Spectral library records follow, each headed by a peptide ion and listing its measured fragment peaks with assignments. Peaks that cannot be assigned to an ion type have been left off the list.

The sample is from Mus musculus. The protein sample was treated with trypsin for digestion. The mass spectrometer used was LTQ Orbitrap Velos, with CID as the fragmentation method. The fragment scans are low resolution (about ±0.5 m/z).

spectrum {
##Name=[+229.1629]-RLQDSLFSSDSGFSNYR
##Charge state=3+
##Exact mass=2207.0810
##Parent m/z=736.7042
- 371.73 (0.487) [b4^2]
- 415.35 (0.103) [b5^2]
- 471.82 (0.171) [b6^2]
- 539.29 (0.135) [y4]
- 545.36 (0.242) [b7^2]
- 589.00 (0.234) [b8^2]
- 623.31 (0.086) [b9-H2O^2]
- 632.46 (0.106) [b9^2]
- 689.91 (1.000) [b10^2]
- 730.83 (0.144) [precursor-H2O^3]
- 743.40 (0.124) [y6]
- 761.91 (0.096) [b12^2]
- 830.37 (0.598) [y7]
- 831.37 (0.107) [y7 isotope]
- 936.09 (0.205) [b15^2]
- 942.50 (0.131) [b6]
- 945.35 (0.151) [y8]
- 1032.37 (0.183) [y9]
- 1119.37 (0.276) [y10]
- 1266.46 (0.113) [y11]
- 1466.58 (0.178) [y13]
}
Chance of being right: 99%